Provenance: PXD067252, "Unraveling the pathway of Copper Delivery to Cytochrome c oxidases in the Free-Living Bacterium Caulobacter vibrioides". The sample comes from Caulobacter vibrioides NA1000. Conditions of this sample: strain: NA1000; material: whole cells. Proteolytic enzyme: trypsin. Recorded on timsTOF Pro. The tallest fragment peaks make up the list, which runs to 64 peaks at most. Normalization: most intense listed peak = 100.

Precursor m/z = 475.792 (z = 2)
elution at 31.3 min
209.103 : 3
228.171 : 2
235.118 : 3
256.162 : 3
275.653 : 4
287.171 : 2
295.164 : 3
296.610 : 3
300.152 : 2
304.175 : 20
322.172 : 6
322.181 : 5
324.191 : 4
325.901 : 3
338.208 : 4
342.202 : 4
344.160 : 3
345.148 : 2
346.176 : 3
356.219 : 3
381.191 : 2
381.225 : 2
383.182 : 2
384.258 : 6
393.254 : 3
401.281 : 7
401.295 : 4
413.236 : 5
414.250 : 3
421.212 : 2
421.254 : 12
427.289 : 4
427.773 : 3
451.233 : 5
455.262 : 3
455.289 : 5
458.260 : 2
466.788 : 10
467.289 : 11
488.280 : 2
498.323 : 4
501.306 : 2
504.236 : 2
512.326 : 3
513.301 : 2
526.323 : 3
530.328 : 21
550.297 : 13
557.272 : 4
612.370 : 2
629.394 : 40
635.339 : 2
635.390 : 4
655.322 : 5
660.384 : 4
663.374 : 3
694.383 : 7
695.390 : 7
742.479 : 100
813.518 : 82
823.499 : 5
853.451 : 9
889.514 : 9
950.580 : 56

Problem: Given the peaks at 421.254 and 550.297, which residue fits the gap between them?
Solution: Spacing 129.043 -> glutamate (E), residue mass 129.043.

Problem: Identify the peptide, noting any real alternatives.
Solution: HALVEILR
Reliability: secure
Alternatives: n/a

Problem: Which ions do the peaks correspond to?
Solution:
209.103: b(2)
275.653: b(5) 2+
304.175: b(3)-H2O
322.181: b(3)
324.191: int. LVE-H2O
338.208: int. EIL-H2O
342.202: int. LVE
356.219: int. EIL
384.258: y(3)-NH3
401.281: y(3)
413.236: int. ALVE
421.254: b(4)
466.788: precursor-H2O 2+
467.289: precursor-H2O 2+ 13C
513.301: y(4)-NH3
530.328: y(4)
550.297: b(5)
612.370: y(5)-NH3
629.394: y(5)
663.374: b(6)
742.479: y(6)
813.518: y(7)
950.580: precursor

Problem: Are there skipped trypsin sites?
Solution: None were missed.